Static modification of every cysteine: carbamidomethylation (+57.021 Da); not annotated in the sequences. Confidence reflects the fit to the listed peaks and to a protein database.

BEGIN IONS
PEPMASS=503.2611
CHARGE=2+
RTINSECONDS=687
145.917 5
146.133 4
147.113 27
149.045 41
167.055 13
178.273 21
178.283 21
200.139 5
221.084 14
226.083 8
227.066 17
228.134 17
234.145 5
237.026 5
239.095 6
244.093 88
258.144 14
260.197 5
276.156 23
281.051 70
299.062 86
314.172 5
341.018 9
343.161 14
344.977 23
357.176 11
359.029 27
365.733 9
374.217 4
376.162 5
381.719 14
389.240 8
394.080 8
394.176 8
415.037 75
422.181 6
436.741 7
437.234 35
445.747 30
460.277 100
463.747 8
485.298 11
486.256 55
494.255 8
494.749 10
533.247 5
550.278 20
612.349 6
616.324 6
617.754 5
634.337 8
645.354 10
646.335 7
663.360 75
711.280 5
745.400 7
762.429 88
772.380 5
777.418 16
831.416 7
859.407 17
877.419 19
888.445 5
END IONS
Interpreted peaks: 147.11 [y(1)+], 226.08 [b(2)-H2O+], 227.07 [b(2)-NH3+], 234.15 [y(2)+], 244.09 [b(2)+], 343.16 [b(3)+], 376.16 [y(3)-H2O+], 381.72 [y(6)++], 394.18 [y(3)+], 436.74 [y(7)-H2O++], 437.23 [y(7)-NH3++], 445.75 [y(7)++], 494.26 [precursor-H2O++], 494.75 [precursor-NH3++], 533.25 [y(4)-NH3+], 550.28 [y(4)+], 612.35 [b(5)+], 645.35 [y(5)-H2O+], 646.34 [y(5)-NH3+], 663.36 [y(5)+], 745.40 [y(6)-NH3+], 762.43 [y(6)+], 772.38 [b(6)+], 831.42 [a(7)+], 859.41 [b(7)+]
Peptide matches:
#1 DQVLRCSK (99%)
Chemical formula: C40H72N14O14S
Mass error: +0.3 ppm
Intensity explained: 40%
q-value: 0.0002
From protein: Exosome complex component RRP45 (EXOSC9, Q06265)
Location: 245-252
Precursor neutral mass: 1004.508 Da

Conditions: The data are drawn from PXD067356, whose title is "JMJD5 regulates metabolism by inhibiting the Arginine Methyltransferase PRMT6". Organisms in this study: Homo sapiens and Mus musculus. Sample conditions: genotype: JMJD5 catalytically dead mutant. Digestion of the proteins employed trypsin. Data were collected with HCD fragmentation on Orbitrap Fusion Lumos.